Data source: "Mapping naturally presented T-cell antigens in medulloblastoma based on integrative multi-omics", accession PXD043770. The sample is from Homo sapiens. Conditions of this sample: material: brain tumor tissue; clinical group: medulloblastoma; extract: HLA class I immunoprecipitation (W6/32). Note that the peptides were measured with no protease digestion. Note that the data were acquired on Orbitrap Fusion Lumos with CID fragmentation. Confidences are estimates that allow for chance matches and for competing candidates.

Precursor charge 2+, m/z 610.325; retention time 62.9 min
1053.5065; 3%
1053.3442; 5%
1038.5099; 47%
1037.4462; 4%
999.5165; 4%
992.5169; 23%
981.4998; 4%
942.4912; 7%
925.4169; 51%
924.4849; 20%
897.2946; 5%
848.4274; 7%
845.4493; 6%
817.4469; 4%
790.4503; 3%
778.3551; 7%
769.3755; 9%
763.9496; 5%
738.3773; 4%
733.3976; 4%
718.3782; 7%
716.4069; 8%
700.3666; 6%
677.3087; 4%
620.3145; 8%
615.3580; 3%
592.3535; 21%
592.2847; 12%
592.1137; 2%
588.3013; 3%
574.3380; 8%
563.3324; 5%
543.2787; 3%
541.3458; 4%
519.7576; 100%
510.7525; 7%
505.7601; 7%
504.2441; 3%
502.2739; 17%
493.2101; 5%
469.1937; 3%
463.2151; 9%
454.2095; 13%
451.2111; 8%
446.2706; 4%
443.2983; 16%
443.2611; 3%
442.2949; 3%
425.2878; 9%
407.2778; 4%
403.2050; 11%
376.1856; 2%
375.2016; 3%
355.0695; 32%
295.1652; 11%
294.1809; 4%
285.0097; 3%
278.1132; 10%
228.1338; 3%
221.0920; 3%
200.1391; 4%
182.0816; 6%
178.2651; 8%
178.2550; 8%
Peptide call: NIFETIVNNR 99%
Modified residues: none
Chemical formula: C53H86N16O17
Calculated monoisotopic mass: 1218.6357 Da
Cleavages seen: 6 of 9
Protein match: Guanine nucleotide-binding protein subunit alpha-13 (GNA13, Q14344)
Taxon: Homo sapiens
Precursor neutral mass: 1218.635 Da
Order not shown by the fragments: N1-I2, N8-R10
Marked peaks:
a2	200.1391
b2	228.1338
b3	375.2016
y3	403.2050
y4	502.2739
b4	504.2441
y5	615.3580
b6-H2O	700.3666
y6	716.4069
b6	718.3782
b7	817.4469
y7	845.4493
y8	992.5169
Probable second peptide in the scan: RMYPETFLY, charge 2, m/z 610.29; its peaks: y1 182.0816, y2 295.1652, b3 451.2111, y4 543.2787, b5 677.3087, y6 769.3755, b6 778.3551, b8 1038.5099